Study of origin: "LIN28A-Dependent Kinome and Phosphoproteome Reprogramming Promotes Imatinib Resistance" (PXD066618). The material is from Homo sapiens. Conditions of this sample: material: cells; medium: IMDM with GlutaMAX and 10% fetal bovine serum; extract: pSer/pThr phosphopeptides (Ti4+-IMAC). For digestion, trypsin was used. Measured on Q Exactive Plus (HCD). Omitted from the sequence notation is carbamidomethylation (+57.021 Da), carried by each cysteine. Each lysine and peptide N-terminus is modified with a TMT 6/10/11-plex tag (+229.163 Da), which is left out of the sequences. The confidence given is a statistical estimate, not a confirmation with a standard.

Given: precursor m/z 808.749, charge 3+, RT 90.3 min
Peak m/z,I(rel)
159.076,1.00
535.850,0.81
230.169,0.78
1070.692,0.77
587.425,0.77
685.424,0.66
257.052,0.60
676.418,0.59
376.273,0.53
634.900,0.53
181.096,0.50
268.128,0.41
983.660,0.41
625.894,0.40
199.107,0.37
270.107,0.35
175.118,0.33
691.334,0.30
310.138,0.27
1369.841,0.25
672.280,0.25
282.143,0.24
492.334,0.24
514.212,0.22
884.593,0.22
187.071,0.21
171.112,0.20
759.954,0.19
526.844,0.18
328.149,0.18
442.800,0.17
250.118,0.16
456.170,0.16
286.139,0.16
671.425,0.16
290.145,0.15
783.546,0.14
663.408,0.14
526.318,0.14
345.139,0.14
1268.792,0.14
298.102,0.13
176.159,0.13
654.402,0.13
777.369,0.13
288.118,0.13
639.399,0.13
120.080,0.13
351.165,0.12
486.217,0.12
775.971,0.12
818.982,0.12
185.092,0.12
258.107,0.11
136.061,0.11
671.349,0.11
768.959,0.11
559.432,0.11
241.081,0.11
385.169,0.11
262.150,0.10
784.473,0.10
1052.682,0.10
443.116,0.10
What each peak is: 587.425 b1+ +K | 783.546 b3+ +PV | 884.593 b4+ +T | 442.800 b4++ | 983.660 b5+ +V | 492.334 b5++ | 1070.692 b6+ +S | 535.850 b6++ | 1268.792 b8+ +PT | 634.900 b8++ | 1369.841 b9+ +T | 685.424 b9++ | 784.473 b11++ +PT | 159.076 y2-H2O+ | 288.118 y3-H2O+ | 345.139 y4-H2O+ | 672.280 y7-H2O+ | 1052.682 b6-H2O+ | 526.844 b6-H2O++ | 625.894 b8-H2O++ | 676.418 b9-H2O++ | 818.982 b12-H3PO4++ | 559.432 a1+ | 171.112 internal PT-CO | 181.096 internal PT-H2O | 185.092 internal SP | 187.071 internal EG | 199.107 internal PT | 258.107 internal GEA | 268.128 internal SPT-H2O | 286.139 internal SPT | 310.138 internal PTE-H2O | 328.149 internal PTE | 385.169 internal PTEG | 514.212 internal PTEGE | 230.169 whole tag
Peptide matches:
1) KPVTVSPTTPTS[Phospho]PTEGEAS - low, 55%
2) KPVTVSPTTPTSPTEGEAS[Phospho] - low, 45%
Positional isomers that this scan does not fully resolve.
From protein: Cytoplasmic dynein 1 light intermediate chain 1 (DYNC1LI1, Q9Y6G9); Measured neutral mass: 2423.225 Da